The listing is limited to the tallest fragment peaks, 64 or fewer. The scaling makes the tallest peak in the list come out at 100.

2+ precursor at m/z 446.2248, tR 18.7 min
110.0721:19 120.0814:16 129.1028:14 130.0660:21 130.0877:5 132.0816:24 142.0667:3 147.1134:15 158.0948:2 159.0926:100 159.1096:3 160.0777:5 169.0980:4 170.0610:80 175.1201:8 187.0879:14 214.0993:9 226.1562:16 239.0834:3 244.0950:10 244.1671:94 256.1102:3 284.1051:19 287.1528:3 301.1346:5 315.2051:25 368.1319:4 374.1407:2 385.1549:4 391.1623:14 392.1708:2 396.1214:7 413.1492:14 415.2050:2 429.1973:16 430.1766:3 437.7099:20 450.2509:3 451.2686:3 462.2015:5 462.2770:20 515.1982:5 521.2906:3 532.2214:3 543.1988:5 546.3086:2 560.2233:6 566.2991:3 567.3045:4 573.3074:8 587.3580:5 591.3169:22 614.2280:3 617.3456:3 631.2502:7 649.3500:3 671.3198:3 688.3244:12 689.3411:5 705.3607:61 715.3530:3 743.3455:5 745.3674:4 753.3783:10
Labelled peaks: y(1) (147.1134); y(2) (244.1671); y(3) (315.2051); y(4) (462.2770); y(5) (591.3169); y(6) (705.3607); b(2) (301.1346); b(3) (430.1766); y(1)-H2O (129.1028); y(1)-NH3 (130.0877); y(2)-H2O (226.1562); y(5)-H2O (573.3074); y(5)-H2O++ (287.1528); y(6)-NH3 (688.3244); b(2)-NH3 (284.1051); b(3)-NH3 (413.1492); b(4)-NH3 (560.2233); b(5)-NH3 (631.2502); precursor-NH3++ (437.7099); int. AP (169.0980); int. NE (244.0950); int. NEF (391.1623); int. NEFA (462.2015); Imm-F (120.0814); Imm-W (159.0926)
Best match: WNEFAPK (confidence 99%)
Elemental formula: C43H58N10O11 | Error: +7.2 ppm | Bonds covered: 6 of 6 | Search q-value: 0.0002 | Protein: Pyruvate carboxylase (C3Y92_12890, A0A4P6HN69) | Position in protein: 604-610

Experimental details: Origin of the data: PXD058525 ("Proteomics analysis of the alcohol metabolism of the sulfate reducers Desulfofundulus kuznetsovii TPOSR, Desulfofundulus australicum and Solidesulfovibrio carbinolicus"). Sample details: material: cells; genotype: wild type; treatment: electron donor: ethanol; dose: 20 mM; medium: sulfate basal medium with cobalt and vitamin B12; time: mid-exponential phase. Protein cleavage by trypsin. Precursors were fragmented using HCD; instrument: Orbitrap Exploris 480.